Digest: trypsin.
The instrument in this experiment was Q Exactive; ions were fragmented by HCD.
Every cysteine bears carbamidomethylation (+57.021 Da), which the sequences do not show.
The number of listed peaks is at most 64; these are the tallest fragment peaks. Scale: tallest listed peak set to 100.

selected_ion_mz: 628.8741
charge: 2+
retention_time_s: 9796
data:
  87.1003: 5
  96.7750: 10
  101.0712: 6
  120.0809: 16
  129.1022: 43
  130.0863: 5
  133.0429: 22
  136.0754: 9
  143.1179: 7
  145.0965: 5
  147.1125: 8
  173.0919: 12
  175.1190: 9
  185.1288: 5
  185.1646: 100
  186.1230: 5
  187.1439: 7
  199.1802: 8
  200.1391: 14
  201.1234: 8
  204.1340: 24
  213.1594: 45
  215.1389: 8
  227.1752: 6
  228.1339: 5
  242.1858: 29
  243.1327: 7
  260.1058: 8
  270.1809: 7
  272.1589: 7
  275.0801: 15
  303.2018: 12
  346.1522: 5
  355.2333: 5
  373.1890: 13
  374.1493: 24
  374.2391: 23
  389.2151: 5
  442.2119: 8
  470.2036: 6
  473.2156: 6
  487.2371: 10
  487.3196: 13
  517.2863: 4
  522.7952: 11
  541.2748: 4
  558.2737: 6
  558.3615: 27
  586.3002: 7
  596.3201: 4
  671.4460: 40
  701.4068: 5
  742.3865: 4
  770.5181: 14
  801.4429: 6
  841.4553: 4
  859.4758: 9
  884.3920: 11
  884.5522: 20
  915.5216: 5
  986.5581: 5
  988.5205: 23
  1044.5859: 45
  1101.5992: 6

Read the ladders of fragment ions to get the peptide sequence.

For precursor m/z 628.8741 and charge 2+: neutral mass 1255.734 Da.

Series: y; read from: C-terminus; start: water plus a proton (19.018):
y1 147.1125: +128.0947 = K
y2 204.1340: +57.0215 = G
y3 303.2018: +99.0678 = V
y4 374.2391: +71.0373 = A
y5 487.3196: +113.0805 = L/I
y6 558.3615: +71.0419 = A
y7 671.4460: +113.0845 = L/I
y8 770.5181: +99.0721 = V
y9 884.5522: +114.0341 = N
y10 1044.5859: +160.0337 = C(+57.02)
Last y ion to MH+: 212.16 = maybe L/I + V; order not shown

b ions read from the N-terminal end; the starting point is a proton (1.007):
b2 213.1594: +212.1521 = maybe L/I + V; order not shown
b3 373.1890: +160.0296 = C(+57.02)
b4 487.2371: +114.0481 = N
b5 586.3002: +99.0631 = V

The steps fix [gap 212.1521]CNVLALAVGK, where a mass stands for residues that they leave open. Read L as L or I.

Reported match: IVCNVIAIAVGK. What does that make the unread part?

212.1521: IV, 212.152 by calculation
The whole peptide comes to 1255.732 Da, against 1255.734 measured.

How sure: confident
Ion assignments: 129.1022: y(1)-H2O, 130.0863: y(1)-NH3, 133.0429: imm(C(cam)), 147.1125: y(1), 185.1288: IA internal, 185.1646: a(2), 186.1230: y(2)-H2O, 204.1340: y(2), 213.1594: b(2), 228.1339: AVG internal, 260.1058: VC internal, 275.0801: CN internal, 303.2018: y(3), 355.2333: AIAV internal, 373.1890: b(3), 374.1493: VCN internal, 374.2391: y(4), 470.2036: b(4)-NH3, 473.2156: VCNV internal, 487.2371: b(4), 487.3196: y(5), 522.7952: y(10)^2, 558.3615: y(6), 586.3002: b(5), 671.4460: y(7), 770.5181: y(8), 884.5522: y(9), 1044.5859: y(10)